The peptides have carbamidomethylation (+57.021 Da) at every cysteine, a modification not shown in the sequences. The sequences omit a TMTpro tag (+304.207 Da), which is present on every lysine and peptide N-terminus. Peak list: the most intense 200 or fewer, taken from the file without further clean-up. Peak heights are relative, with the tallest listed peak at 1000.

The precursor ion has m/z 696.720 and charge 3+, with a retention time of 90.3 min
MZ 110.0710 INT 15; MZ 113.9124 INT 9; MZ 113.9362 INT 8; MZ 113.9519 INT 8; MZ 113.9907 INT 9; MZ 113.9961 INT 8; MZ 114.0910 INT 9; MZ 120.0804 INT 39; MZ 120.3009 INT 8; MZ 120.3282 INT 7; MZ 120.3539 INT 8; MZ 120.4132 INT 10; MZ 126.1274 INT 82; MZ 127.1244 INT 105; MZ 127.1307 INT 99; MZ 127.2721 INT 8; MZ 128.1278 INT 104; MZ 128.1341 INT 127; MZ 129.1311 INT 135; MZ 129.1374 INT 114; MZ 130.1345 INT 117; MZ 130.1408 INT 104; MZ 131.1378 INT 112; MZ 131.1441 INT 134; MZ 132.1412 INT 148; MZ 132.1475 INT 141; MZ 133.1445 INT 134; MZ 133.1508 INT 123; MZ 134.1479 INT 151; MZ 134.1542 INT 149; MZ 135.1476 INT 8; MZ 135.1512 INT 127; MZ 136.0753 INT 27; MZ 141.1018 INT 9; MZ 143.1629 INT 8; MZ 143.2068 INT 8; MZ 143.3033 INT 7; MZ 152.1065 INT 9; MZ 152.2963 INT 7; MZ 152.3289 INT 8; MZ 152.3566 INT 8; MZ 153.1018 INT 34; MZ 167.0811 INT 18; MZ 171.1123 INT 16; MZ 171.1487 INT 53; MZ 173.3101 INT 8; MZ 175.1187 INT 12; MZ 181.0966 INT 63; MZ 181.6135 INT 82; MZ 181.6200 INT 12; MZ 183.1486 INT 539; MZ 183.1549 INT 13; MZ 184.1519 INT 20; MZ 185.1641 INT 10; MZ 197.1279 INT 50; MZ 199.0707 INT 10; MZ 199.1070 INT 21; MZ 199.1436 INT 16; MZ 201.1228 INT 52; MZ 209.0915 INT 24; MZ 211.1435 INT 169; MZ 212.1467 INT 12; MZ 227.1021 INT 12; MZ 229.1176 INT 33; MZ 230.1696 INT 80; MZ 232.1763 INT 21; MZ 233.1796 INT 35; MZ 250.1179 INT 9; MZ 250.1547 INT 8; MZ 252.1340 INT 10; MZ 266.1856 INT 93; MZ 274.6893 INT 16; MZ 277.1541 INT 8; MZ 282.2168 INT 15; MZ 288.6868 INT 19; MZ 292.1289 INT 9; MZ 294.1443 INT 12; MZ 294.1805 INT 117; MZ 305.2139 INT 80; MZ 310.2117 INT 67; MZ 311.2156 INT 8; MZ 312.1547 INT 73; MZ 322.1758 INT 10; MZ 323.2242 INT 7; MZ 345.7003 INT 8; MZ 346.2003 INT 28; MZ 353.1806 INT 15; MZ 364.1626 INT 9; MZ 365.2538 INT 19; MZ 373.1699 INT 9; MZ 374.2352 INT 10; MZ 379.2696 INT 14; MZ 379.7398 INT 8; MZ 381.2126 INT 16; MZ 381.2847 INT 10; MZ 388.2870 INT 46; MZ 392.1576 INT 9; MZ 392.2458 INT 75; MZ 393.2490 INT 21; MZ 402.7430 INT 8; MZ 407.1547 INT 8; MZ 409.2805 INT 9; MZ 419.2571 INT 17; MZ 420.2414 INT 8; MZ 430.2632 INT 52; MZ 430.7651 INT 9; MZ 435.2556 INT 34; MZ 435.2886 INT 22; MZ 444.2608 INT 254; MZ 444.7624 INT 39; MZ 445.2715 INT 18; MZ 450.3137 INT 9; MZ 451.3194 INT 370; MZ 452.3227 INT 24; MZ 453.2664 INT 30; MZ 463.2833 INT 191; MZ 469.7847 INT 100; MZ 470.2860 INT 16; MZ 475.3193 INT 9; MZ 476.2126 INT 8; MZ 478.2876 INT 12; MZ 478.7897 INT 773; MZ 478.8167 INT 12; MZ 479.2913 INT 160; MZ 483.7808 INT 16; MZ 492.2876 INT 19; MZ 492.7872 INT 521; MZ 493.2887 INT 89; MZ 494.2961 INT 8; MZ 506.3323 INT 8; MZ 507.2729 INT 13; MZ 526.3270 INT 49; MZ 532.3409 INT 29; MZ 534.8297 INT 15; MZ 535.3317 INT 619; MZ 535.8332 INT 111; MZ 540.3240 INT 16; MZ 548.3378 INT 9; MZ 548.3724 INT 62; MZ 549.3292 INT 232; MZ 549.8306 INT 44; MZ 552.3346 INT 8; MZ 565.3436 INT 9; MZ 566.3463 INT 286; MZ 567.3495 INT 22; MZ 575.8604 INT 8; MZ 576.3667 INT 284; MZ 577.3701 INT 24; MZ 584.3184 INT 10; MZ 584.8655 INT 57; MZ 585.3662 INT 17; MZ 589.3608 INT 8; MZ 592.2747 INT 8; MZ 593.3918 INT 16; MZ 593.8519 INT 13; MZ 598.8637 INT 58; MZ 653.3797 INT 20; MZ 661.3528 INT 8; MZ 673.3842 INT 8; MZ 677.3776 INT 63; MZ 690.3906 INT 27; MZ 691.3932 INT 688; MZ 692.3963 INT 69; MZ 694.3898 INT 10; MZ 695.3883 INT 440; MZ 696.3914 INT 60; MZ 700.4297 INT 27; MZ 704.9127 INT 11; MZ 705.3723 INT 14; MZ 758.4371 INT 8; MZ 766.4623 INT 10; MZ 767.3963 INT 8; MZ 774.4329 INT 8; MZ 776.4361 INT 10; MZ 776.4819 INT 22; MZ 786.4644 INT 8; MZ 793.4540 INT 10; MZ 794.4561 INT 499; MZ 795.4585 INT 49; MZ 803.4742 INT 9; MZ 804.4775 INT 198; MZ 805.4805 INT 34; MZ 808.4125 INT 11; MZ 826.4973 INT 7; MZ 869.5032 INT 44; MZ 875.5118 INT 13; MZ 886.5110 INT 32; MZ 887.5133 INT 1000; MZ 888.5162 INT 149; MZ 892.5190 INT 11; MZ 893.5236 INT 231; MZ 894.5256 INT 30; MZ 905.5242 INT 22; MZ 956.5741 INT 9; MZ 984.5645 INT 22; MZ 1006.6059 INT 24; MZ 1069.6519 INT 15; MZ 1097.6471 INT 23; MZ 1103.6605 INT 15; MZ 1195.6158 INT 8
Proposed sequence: SAIDLT(+79.97)PIVVEDK
Conf.: near certain
PTMs: phosphorylation on T6; Elemental formula: C78[13C]14H157N16[15N]4O31P; Calculated mass: 2087.1412 Da; Share of listed intensity explained: 58%; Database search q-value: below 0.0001; Order not shown by the fragments: V10-E11
Annotated peaks:
b6-H3PO4: 887.5133
b4: 691.3932
internal PI-CO: 183.1486
y4: 794.4561
y1: 451.3194
y2: 566.3463
b3: 576.3667
y5: 893.5236
b5: 804.4775
b2: 463.2833
internal PI: 211.1435
reporter: 134.1479
b6-H3PO4 M+1: 888.5162
reporter: 134.1542
reporter: 132.1412
reporter: 132.1475
reporter: 129.1311
reporter: 131.1441
reporter: 133.1445
reporter: 135.1512
reporter: 128.1341
reporter: 133.1508
reporter: 130.1345
reporter: 129.1374
reporter: 131.1378
reporter: 127.1244
reporter: 128.1278
reporter: 130.1408
reporter: 127.1307
reporter: 126.1274
intact tag: 305.2139
b1: 392.2458
b4 M+1: 692.3963
internal PIV: 310.2117
y3-H2O: 677.3776
a3: 548.3724
internal VV-CO: 171.1487
internal ID-CO: 201.1228
y4 M+1: 795.4585
b5 M+1: 805.4805
internal ID: 229.1176
y5 M+1: 894.5256
y1 M+1: 452.3227
b3 M+1: 577.3701
y6: 1006.6059
b8-H3PO4: 1097.6471
y2 M+1: 567.3495
a2: 435.2886
a5: 776.4819
b7-H3PO4: 984.5645
b1 M+1: 393.2490
internal PI-CO M+1: 184.1519
b2-H2O: 445.2715
internal VV: 199.1436
y7: 1103.6605
y5-H2O: 875.5118
y8-H3PO4++: 593.8519
internal PI M+1: 212.1467
y2-H2O: 548.3378
internal PIVV: 409.2805
internal LT(+79.97)P: 392.1576
reporter: 135.1476
b5-H2O: 786.4644
b4-H2O: 673.3842
internal PIV M+1: 311.2156
y7++: 552.3346

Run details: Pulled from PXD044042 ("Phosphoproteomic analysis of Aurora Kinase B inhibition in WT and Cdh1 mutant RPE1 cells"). Sampled organism(s): Homo sapiens. The sample: strain: RPE1; material: cells; tmt mix: wild type and Cdh1 mutant, barasertib and untreated. The digesting enzyme was trypsin. These are HCD spectra acquired on Orbitrap Eclipse.